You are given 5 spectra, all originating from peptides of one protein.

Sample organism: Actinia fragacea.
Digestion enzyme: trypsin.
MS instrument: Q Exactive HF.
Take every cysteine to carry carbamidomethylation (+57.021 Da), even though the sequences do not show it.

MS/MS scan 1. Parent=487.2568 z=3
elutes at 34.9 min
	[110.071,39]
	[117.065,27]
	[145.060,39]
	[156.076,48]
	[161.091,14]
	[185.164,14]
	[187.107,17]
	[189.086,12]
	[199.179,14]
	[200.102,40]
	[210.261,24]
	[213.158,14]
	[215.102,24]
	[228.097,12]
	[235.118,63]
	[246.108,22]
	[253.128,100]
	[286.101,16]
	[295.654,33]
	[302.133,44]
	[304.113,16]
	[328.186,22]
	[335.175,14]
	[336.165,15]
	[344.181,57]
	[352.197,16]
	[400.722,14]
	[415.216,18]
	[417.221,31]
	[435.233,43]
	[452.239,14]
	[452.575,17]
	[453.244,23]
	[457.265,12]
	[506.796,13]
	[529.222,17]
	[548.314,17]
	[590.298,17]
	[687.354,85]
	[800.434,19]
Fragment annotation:
110.071  imm(H)
117.065  a(2)
145.060  b(2)
156.076  y(1)
161.091  internal TS-CO
185.164  internal VI-CO
187.107  internal DV-CO
189.086  internal TS
213.158  internal VI
215.102  internal DV
228.097  b(3)-H2O
235.118  y(2)-H2O
246.108  b(3)
253.128  y(2)
286.101  internal TSD-H2O
295.654  y(5)(2+)
302.133  internal SDV
304.113  internal TSD
328.186  internal DVI
335.175  y(6)-H2O(2+)
336.165  internal PHT
344.181  y(6)(2+)
352.197  y(3)
400.722  y(7)(2+)
415.216  internal SDVI
435.233  y(4)-H2O
453.244  y(4)
457.265  y(8)(2+)
506.796  y(9)(2+)
529.222  b(6)-H2O
590.298  y(5)
687.354  y(6)
800.434  y(7)
Suggested sequence: SGTSDVILPHTVPH
P(correct): 99%

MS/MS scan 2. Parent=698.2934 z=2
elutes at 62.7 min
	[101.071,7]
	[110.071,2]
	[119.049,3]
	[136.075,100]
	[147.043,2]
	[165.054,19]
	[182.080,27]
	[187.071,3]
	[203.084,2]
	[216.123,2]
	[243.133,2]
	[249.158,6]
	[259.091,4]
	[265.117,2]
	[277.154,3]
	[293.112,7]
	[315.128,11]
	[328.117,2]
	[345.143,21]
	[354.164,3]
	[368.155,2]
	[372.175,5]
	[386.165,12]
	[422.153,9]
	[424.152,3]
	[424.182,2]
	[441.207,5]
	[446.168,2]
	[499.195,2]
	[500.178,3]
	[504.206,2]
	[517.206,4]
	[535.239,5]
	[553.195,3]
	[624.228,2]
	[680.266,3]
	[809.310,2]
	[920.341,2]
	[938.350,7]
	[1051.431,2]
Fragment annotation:
101.071  imm(Q)
136.075  imm(Y)
182.080  y(1)
187.071  b(2)
203.084  internal AM
243.133  internal EL
249.158  internal LY-CO
259.091  internal EE
265.117  internal YE-CO
277.154  internal LY
293.112  internal YE
315.128  b(3)
345.143  y(2)
354.164  internal EEL-H2O
368.155  b(4)-H2O
372.175  internal EEL
386.165  b(4)
422.153  internal YEE
424.152  internal MYE
446.168  internal DQAM
499.195  b(5)-H2O
500.178  b(5)-NH3
517.206  b(5)
535.239  internal YEEL
553.195  internal MYEE
680.266  b(6)
809.310  b(7)
920.341  b(8)-H2O
938.350  b(8)
1051.431  b(9)
Suggested sequence: ADQAMYEELYY
P(correct): 99%

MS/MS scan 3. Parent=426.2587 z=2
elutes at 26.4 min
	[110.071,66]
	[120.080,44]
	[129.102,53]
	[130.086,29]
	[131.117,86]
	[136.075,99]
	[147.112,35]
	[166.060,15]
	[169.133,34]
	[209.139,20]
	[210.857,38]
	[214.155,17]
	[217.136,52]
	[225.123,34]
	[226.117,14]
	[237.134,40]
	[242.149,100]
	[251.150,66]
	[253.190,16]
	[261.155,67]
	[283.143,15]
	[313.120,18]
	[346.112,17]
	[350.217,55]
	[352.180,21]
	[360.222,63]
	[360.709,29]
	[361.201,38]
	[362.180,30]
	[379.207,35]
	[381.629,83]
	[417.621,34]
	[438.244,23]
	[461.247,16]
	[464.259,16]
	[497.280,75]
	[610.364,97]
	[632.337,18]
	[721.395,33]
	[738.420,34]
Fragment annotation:
110.071  imm(H)
129.102  y(1)-H2O
130.086  y(1)-NH3
147.112  y(1)
209.139  internal HV-CO
214.155  a(2)
225.123  b(2)-NH3
237.134  internal HV
242.149  b(2)
251.150  internal IH
261.155  y(2)
350.217  internal IHV
360.222  y(3)
361.201  y(6)-NH3(2+)
379.207  internal QIH
464.259  internal IHVN
497.280  y(4)
610.364  y(5)
721.395  y(6)-NH3
738.420  y(6)
Suggested sequence: LQIHVNK
P(correct): 99%

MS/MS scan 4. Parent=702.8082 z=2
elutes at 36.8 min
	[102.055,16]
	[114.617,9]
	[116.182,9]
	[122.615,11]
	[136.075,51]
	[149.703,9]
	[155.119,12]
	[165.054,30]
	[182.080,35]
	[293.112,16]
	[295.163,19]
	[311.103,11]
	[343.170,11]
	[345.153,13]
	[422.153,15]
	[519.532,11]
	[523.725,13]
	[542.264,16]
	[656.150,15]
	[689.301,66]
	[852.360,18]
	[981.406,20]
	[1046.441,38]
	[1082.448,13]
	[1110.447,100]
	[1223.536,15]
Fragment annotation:
102.055  imm(E)
136.075  imm(Y)
182.080  y(1)
293.112  internal YE
295.163  y(2)
311.103  internal M(+15.99)Y
343.170  b(3)
345.153  b(6)(2+)
422.153  internal YEE
542.264  b(5)
689.301  b(6)
852.360  b(7)
981.406  b(8)
1046.441  b(9)-CH4SO
1082.448  a(9)
1110.447  b(9)
1223.536  b(10)
Suggested sequence: RADQAM(+15.99)YEELY
P(correct): 99%

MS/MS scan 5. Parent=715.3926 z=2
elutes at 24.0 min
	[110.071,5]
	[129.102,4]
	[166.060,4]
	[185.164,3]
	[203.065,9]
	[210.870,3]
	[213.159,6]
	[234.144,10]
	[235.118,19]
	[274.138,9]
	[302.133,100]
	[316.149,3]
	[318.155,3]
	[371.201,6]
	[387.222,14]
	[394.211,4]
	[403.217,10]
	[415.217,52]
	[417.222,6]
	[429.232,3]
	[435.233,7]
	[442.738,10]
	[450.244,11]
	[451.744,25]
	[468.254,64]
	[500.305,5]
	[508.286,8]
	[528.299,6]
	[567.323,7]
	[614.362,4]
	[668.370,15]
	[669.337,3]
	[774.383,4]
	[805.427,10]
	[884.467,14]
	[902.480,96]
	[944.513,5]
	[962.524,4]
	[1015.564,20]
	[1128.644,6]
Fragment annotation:
110.071  imm(H)
129.102  y(1)-H2O
185.164  internal VI-CO
203.065  b(2)
213.159  internal VI
234.144  y(2)
235.118  internal PH
274.138  a(3)
302.133  b(3)
371.201  y(3)
387.222  a(4)
394.211  y(7)-H2O(2+)
403.217  y(7)(2+)
415.217  b(4)
435.233  internal PHTV
442.738  y(8)-H2O(2+)
450.244  y(4)-H2O
451.744  y(8)(2+)
468.254  y(4)
500.305  a(5)
508.286  y(9)(2+)
528.299  b(5)
567.323  y(5)
614.362  y(11)(2+)
668.370  y(6)
805.427  y(7)
884.467  y(8)-H2O
902.480  y(8)
944.513  b(9)-H2O
962.524  b(9)
1015.564  y(9)
1128.644  y(10)
Suggested sequence: SDVILPHTVPHSK
P(correct): 99%

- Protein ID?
  DELTA-actitoxin-Afr1c (A0A515MEN7).

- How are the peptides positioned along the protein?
  SGTSDVILPHTVPH (54-67), SDVILPHTVPHSK (57-69), RADQAMYEELY (127-137), ADQAMYEELYY (128-138), LQIHVNK (172-178).

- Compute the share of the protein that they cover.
  20% of the protein: 35 of 179 residues.